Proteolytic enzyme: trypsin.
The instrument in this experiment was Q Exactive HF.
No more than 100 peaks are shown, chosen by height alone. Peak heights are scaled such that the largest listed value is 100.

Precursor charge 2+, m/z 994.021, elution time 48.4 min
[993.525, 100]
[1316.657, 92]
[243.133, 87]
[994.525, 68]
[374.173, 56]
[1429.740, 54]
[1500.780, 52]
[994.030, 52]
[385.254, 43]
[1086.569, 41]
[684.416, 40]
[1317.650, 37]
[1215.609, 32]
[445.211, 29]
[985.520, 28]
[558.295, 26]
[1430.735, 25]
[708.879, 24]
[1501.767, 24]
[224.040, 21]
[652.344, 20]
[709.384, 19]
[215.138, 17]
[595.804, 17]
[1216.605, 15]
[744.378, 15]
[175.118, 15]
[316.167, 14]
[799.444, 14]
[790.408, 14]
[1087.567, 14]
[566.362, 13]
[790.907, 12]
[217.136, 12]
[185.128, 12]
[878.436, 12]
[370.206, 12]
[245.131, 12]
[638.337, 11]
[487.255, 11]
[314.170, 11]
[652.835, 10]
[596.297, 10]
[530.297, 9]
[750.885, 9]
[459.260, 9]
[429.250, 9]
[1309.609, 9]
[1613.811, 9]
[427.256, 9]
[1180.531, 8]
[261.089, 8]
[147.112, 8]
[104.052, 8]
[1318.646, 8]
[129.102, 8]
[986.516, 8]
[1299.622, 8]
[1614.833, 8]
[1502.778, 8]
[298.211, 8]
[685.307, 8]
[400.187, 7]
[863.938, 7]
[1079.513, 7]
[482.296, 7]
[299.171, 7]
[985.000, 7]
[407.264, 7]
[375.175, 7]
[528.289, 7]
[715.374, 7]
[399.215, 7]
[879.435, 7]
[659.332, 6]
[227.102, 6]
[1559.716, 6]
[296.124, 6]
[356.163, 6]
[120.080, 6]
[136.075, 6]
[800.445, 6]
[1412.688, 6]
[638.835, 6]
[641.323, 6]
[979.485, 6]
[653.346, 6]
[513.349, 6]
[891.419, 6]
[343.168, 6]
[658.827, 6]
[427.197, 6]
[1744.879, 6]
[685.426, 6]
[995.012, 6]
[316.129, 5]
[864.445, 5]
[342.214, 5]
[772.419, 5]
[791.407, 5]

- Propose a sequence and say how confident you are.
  {"LEMLALTETWDNGKPIR": "very strong, 99%"}

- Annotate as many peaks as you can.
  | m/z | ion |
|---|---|
| 104.052 | imm(M) |
| 175.118 | y1 |
| 185.128 | LA internal |
| 215.138 | a2 |
| 217.136 | ML-CO internal |
| 243.133 | b2 |
| 245.131 | ML internal |
| 261.089 | EM internal |
| 298.211 | LAL internal |
| 316.167 | MLA internal |
| 356.163 | b3-H2O |
| 374.173 | b3 |
| 375.175 | b3+i |
| 385.254 | y3 |
| 429.250 | MLAL internal |
| 445.211 | EMLA internal |
| 459.260 | a4 |
| 487.255 | b4 |
| 513.349 | y4 |
| 530.297 | a5 |
| 558.295 | b5 |
| 658.827 | y11^2 |
| 659.332 | y11^2+i |
| 684.416 | y6 |
| 685.426 | y6+i |
| 715.374 | y12^2 |
| 750.885 | y13^2 |
| 772.419 | b7 |
| 799.444 | y7 |
| 800.445 | y7+i |
| 863.938 | y15-H2O^2 |
| 864.445 | y15-H2O^2+i |
| 985.000 | precursor-H2O^2 |
| 985.520 | y8 |
| 986.516 | y8+i |
| 1086.569 | y9 |
| 1087.567 | y9+i |
| 1215.609 | y10 |
| 1216.605 | y10+i |
| 1299.622 | y11-NH3 |
| 1316.657 | y11 |
| 1317.650 | y11+i |
| 1318.646 | y11+2i |
| 1429.740 | y12 |
| 1430.735 | y12+i |
| 1500.780 | y13 |
| 1744.879 | y15 |